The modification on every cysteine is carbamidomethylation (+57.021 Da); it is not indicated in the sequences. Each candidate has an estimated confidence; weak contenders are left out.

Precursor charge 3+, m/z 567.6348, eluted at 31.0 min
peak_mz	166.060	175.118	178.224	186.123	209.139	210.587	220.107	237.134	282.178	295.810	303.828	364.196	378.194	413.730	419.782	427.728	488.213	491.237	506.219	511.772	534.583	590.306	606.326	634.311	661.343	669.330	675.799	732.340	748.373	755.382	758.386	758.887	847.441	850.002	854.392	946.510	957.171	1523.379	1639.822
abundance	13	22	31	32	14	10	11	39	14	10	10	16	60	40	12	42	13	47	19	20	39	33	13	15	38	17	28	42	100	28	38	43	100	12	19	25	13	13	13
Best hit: GKAFVDHVVSAVGMQR, probability 99%
Modified residues: none
Formula: C74H121N23O21S
Theoretical neutral mass: 1699.8828 Da
Mass error: -0.1 ppm
Bond coverage: 8 of 15
Protein's organism: Mycolicibacterium smegmatis
Stretches of unproven order: G1-K2, A3-H7, G13-Q15
Peaks accounted for: 175.12 y1, 186.12 b2, 209.14 int(HV-CO), 237.13 int(HV), 378.19 b7²⁺, 427.73 b8²⁺, 491.24 y4, 511.77 b10-H2O²⁺, 590.31 y5, 661.34 y6, 748.37 y7, 755.38 b7, 758.39 y14²⁺, 758.89 y14²⁺ isotope, 847.44 y8, 946.51 y9

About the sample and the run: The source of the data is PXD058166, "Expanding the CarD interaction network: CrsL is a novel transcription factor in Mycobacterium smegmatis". The sample analysed here came from Mycolicibacterium smegmatis. Anti-FLAG M2 resin immunoprecipitation from lysates, elution with 3x FLAG peptide, tryptic digestion; nanoLC on Acclaim PepMap100 50 cm column coupled to Orbitrap Fusion Lumos, label-free. Recorded for this sample: material: cells; genotype: ApeB-FLAG; treatment: anhydrotetracycline induction; dose: 10 ng/mL anhydrotetracycline; time: stationary phase (24 h); medium: Middlebrook 7H9 with 0.2% glycerol and 0.05% Tween 80; extract: anti-FLAG immunoprecipitation eluate. The proteins were cleaved with trypsin. Instrument and fragmentation method: Orbitrap Fusion Lumos, HCD.